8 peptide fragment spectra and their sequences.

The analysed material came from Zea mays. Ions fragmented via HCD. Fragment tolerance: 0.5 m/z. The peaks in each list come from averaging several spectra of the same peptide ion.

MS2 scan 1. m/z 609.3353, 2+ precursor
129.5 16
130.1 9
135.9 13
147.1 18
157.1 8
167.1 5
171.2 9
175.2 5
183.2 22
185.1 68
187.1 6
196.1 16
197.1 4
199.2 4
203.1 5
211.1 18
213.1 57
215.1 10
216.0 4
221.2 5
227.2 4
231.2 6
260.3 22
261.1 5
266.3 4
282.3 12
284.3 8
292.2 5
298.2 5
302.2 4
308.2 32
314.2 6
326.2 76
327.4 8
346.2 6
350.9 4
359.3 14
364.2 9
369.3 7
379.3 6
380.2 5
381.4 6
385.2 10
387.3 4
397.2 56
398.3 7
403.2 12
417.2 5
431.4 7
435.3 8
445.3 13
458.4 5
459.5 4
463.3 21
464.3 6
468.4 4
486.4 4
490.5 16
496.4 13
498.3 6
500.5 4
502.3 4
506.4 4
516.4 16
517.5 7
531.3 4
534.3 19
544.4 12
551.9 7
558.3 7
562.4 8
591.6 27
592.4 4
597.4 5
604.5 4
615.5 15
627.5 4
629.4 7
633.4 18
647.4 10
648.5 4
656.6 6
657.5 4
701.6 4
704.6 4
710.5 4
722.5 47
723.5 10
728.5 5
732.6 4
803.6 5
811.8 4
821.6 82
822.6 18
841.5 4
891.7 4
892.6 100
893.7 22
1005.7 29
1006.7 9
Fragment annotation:
y1 +K	147.1
y2 +I	260.3
y3 +V	359.3
y4 +M	490.5
y5 +T	591.6
y6 +M	722.5
y7 +V	821.6
y8 +A	892.6
y9 +L	1005.7
b2 +DP	213.1
b3 +L	326.2
b4 +A	397.2
b5 +V	496.4
b6 +M	627.5
b7 +T	728.5
y1-NH3	130.1
y7-H2O	803.6
b3-H2O	308.2
b4-H2O	379.3
b7-H2O	710.5
b8-H2O	841.5
a2	185.1
a3	298.2
a4	369.3
a5	468.4
b4 M+1	398.3
y5 M+1	592.4
y6 M+1	723.5
y7 M+1	822.6
y8 M+1	893.7
y9 M+1	1006.7
First choice: DPLAVMTMVIK (0.99)
Mods: none
Stretches of unproven order: D1-P2

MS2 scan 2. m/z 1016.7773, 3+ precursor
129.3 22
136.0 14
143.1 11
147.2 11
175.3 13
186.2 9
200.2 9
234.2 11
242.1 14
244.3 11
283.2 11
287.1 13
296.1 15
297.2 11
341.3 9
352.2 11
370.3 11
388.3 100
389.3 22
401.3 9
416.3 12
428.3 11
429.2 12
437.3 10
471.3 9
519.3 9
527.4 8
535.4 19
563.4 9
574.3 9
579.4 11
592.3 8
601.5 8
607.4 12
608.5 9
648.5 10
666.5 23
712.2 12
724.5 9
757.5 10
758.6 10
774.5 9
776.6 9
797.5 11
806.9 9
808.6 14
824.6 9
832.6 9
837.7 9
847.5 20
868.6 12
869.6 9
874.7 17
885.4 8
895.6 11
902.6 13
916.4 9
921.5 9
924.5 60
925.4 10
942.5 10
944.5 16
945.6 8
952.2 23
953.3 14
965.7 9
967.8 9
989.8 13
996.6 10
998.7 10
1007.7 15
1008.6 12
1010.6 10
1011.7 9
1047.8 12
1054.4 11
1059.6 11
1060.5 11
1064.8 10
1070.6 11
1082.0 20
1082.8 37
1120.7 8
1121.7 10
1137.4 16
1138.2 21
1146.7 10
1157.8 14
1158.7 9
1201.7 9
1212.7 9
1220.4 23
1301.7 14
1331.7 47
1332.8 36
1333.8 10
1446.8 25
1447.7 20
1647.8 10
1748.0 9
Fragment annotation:
y1 +K	147.2
y2 +S	234.2
y4 +PG	388.3
y5 +F	535.4
y6 +L	648.5
y7 +C[+57.0215]	808.6
y8 +S	895.6
y9 +D	1010.6
y10++ +H	574.3
y12 +PS	1331.7
y12++	666.5
y13 +D	1446.8
y16 +TTV	1748.0
y16++	874.7
y18++ +MV	989.8
y22++	1146.7
y23++ +F	1220.4
b2 +AA	143.1
b3 +G	200.2
b7	757.5
y4-H2O	370.3
b5-H2O	429.2
b6-H2O	592.3
b19-H2O++	942.5
b13 or y24++	1301.7
imm. Y	136.0
y4 M+1	389.3
y12 M+1	1332.8
y13 M+1	1447.7
First choice: AAGSC[+57.0215]YFQ[+0.9840]GAGMVTTVDPSHDSC[+57.0215]LFPGSK (0.99)
Mods: carbamidomethylation on C5, deamidation on Q8 and carbamidomethylation on C23
Stretches of unproven order: S4-Y6, Q8-G11, M12-V13, T14-V16, P18-S19, P26-G27

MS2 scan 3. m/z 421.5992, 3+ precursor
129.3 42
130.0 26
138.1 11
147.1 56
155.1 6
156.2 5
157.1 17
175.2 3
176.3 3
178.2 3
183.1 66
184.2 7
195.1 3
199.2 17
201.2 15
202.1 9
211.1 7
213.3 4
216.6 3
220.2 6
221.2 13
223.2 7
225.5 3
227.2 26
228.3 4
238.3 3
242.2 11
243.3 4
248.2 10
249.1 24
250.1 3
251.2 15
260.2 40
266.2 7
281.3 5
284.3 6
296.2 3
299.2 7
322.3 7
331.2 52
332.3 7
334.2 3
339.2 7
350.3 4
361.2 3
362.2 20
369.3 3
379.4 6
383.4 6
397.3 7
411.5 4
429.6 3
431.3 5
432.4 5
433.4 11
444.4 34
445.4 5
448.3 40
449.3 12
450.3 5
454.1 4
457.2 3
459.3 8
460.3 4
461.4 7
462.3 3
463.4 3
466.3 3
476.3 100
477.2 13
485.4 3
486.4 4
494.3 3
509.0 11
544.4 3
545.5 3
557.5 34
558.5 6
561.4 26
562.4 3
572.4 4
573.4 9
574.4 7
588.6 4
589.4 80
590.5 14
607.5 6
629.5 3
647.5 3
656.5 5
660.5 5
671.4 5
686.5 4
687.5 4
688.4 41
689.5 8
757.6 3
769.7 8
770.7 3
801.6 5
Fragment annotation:
y1 +K	147.1
y2 +L	260.2
y3 +A	331.2
y4 +L	444.4
y5 +L	557.5
y6 +V	656.5
b4	494.3
y2-H2O	242.2
b2-H2O	211.1
b4-H2O	476.3
b6-H2O	688.4
a2	201.2
y4 M+1	445.4
y5 M+1	558.5
b6-H2O M+1	689.5
First choice: EVQHLVLLALK (0.99)
Mods: none
Stretches of unproven order: E1-H4

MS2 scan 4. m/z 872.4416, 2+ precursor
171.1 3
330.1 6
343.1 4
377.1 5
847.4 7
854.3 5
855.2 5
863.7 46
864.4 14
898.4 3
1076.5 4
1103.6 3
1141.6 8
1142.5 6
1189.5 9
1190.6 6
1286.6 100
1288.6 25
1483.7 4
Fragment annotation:
y3 +DSR	377.1
y10	1189.5
y11 +P	1286.6
b3 +ELS	330.1
b8	898.4
y13-H2O	1483.7
prec-H2O++	863.7
prec-NH3++	864.4
y10 M+1	1190.6
First choice: ELSKPDEVIEQVDSR (0.90)
Mods: none
Stretches of unproven order: E1-S3, D6-V8, I9-V12, D13-R15

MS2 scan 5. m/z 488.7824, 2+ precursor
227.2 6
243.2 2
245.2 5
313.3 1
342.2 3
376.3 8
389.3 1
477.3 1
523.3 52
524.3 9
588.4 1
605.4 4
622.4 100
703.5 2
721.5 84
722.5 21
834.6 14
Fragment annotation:
y3 +NSR	376.3
y4 +F	523.3
y5 +V	622.4
y6 +V	721.5
y7 +I	834.6
y2-NH3	245.2
y5-NH3	605.4
y6-H2O	703.5
y4 M+1	524.3
y6 M+1	722.5
First choice: AAIVVFNSR (0.99)
Mods: none
Stretches of unproven order: N7-R9

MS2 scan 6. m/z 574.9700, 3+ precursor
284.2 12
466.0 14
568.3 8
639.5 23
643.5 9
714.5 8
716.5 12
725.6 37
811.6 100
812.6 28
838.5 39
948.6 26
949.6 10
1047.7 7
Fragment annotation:
y7	643.5
y8 +A	714.5
y9 +P	811.6
y10 +H	948.6
y11 +V	1047.7
y13++ +TE	639.5
y15++ +AT	725.6
y10-H2O++	466.0
y15-H2O++	716.5
y9 M+1	812.6
y10 M+1	949.6
First choice: AAMATTEVHPAVVVGGGR (0.90)
Mods: none
Stretches of unproven order: A1-M3, A4-T5, T6-E7, V12-R18

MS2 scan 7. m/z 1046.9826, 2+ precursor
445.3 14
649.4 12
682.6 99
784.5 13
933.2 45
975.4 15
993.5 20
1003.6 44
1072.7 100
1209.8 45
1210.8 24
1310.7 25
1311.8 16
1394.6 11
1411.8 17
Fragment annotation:
y6	682.6
y10	1072.7
y11 +H	1209.8
y12 +T	1310.7
y16++	933.2
b12	1411.8
b4-H2O	445.3
b8-H2O	1003.6
a8	993.5
y11 M+1	1210.8
y12 M+1	1311.8
First choice: EVYAC[+57.0215]C[+57.0215]THGVFSPPAIER (0.90)
Mods: carbamidomethylation on C5 and carbamidomethylation on C6
Stretches of unproven order: E1-V2, Y3-C6, G9-S12, P13-R18

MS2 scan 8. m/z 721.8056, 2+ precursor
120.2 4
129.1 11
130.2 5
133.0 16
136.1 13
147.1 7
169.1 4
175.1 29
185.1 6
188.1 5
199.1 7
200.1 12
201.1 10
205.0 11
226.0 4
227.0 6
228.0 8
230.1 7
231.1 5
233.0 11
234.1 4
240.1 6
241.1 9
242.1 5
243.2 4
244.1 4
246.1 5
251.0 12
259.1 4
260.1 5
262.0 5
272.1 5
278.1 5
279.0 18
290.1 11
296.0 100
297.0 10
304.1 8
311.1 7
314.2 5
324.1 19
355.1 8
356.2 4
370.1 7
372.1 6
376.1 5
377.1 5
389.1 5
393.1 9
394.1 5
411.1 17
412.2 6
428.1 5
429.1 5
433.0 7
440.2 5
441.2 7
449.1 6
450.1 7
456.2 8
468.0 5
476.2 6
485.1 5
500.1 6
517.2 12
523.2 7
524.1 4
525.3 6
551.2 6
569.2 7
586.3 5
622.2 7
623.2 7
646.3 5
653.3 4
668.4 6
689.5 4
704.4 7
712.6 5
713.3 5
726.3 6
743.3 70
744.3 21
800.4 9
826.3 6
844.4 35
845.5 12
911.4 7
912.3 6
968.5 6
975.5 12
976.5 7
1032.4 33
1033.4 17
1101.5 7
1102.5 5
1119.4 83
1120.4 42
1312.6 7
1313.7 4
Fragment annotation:
y1 +R	175.1
y2 +D	290.1
y3 +V	389.1
y4 +Q	517.2
y5 +E	646.3
y6 +P	743.3
y7 +T	844.4
y8 +M	975.5
y9 +G	1032.4
y10 +S	1119.4
b2 +C[+57.0215]Y	324.1
b3 +S	411.1
b4 +G	468.0
y2-H2O	272.1
y6-NH3	726.3
y10-H2O	1101.5
b3-H2O	393.1
b4-H2O	450.1
a1	133.0
a2	296.0
a4	440.2
imm. Y	136.1
b3 M+1	412.2
y6 M+1	744.3
y7 M+1	845.5
y8 M+1	976.5
y9 M+1	1033.4
y10 M+1	1120.4
First choice: C[+57.0215]YSGMTPEQVDR (0.99)
Mods: carbamidomethylation on C1
Stretches of unproven order: C1-Y2